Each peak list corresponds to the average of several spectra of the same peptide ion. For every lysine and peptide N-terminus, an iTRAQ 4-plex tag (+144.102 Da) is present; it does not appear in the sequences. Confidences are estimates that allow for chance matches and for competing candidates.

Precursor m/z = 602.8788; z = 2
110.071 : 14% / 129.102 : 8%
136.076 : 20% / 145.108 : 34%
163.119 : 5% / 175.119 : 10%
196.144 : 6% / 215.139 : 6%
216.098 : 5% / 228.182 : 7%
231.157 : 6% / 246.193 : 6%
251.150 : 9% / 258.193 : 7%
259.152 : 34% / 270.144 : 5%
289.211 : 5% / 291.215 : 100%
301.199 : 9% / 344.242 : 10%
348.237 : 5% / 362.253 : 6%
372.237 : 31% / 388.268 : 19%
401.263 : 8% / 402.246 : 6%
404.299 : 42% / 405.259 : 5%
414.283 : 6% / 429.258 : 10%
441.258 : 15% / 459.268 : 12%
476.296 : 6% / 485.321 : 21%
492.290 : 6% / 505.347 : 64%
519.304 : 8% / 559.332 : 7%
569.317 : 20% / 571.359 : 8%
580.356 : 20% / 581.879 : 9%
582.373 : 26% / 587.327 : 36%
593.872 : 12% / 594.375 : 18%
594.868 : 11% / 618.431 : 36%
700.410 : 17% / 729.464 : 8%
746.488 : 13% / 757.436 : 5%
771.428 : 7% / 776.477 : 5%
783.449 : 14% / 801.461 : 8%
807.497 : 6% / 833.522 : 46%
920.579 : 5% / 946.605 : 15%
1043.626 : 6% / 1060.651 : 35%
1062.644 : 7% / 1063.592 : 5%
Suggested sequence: NISQITIK (secure)
Modifications: only the fixed ones
Elemental formula: C48[13C]6H97N13[15N]2O15
Stretches of unproven order: none
Fragment ions:
110.071 : 14% [unknown] / 129.102 : 8% [unknown]
136.076 : 20% [unknown] / 145.108 : 34% [tag ion]
163.119 : 5% [unknown] / 175.119 : 10% [unknown]
196.144 : 6% [unknown] / 215.139 : 6% [internal-IT]
216.098 : 5% [internal-SQ] / 228.182 : 7% [unknown]
231.157 : 6% [a1] / 246.193 : 6% [unknown]
251.150 : 9% [unknown] / 258.193 : 7% [unknown]
259.152 : 34% [b1] / 270.144 : 5% [unknown]
289.211 : 5% [unknown] / 291.215 : 100% [y1]
301.199 : 9% [unknown] / 344.242 : 10% [a2]
348.237 : 5% [unknown] / 362.253 : 6% [unknown]
372.237 : 31% [b2] / 388.268 : 19% [unknown]
401.263 : 8% [unknown] / 402.246 : 6% [unknown]
404.299 : 42% [y2] / 405.259 : 5% [unknown]
414.283 : 6% [unknown] / 429.258 : 10% [unknown]
441.258 : 15% [b3-H2O] / 459.268 : 12% [b3]
476.296 : 6% [unknown] / 485.321 : 21% [unknown]
492.290 : 6% [unknown] / 505.347 : 64% [y3]
519.304 : 8% [unknown] / 559.332 : 7% [a4]
569.317 : 20% [b4-H2O] / 571.359 : 8% [unknown]
580.356 : 20% [unknown] / 581.879 : 9% [unknown]
582.373 : 26% [unknown] / 587.327 : 36% [b4]
593.872 : 12% [prec-H2O++] / 594.375 : 18% [prec-H2O++ isotope]
594.868 : 11% [prec-H2O++ 2nd isotope] / 618.431 : 36% [y4]
700.410 : 17% [b5] / 729.464 : 8% [y5-NH3]
746.488 : 13% [y5] / 757.436 : 5% [unknown]
771.428 : 7% [unknown] / 776.477 : 5% [unknown]
783.449 : 14% [b6-H2O] / 801.461 : 8% [b6]
807.497 : 6% [unknown] / 833.522 : 46% [y6]
920.579 : 5% [unknown] / 946.605 : 15% [y7]
1043.626 : 6% [unknown] / 1060.651 : 35% [unknown]
1062.644 : 7% [unknown] / 1063.592 : 5% [unknown]

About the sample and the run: The sample comes from Plasmodium falciparum. Method used for fragmentation: HCD.